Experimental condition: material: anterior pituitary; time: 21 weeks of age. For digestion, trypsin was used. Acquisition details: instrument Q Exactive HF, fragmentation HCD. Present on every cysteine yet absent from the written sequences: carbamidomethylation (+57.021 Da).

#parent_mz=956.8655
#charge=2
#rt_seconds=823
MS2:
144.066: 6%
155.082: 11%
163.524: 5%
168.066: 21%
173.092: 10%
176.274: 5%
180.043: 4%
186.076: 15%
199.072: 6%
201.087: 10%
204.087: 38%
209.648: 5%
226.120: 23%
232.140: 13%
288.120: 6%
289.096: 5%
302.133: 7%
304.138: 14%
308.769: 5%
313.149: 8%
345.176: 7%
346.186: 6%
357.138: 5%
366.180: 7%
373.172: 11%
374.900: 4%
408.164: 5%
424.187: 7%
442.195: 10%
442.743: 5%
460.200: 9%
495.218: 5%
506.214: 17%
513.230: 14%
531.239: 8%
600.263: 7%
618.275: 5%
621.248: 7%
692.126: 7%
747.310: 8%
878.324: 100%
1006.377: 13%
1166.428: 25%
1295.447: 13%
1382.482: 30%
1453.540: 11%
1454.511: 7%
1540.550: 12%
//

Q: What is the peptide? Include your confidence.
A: {"ATAESASECQPCDCNGR": "very high"}

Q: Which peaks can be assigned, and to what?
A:
232.140  y2 +GR
346.186  y3 +N
506.214  y4 +C
621.248  y5 +D
878.324  y7 +PC
1006.377  y8 +Q
1166.428  y9 +C
1295.447  y10 +E
1382.482  y11 +S
1453.540  y12 +A
1540.550  y13 +S
173.092  b2 +AT
373.172  b4 +AE
460.200  b5 +S
531.239  b6 +A
618.275  b7 +S
747.310  b8 +E
155.082  b2-H2O
226.120  b3-H2O
442.195  b5-H2O
513.230  b6-H2O
600.263  b7-H2O
345.176  a4
201.087  internal AE
288.120  internal AES
289.096  internal CQ
302.133  internal TAE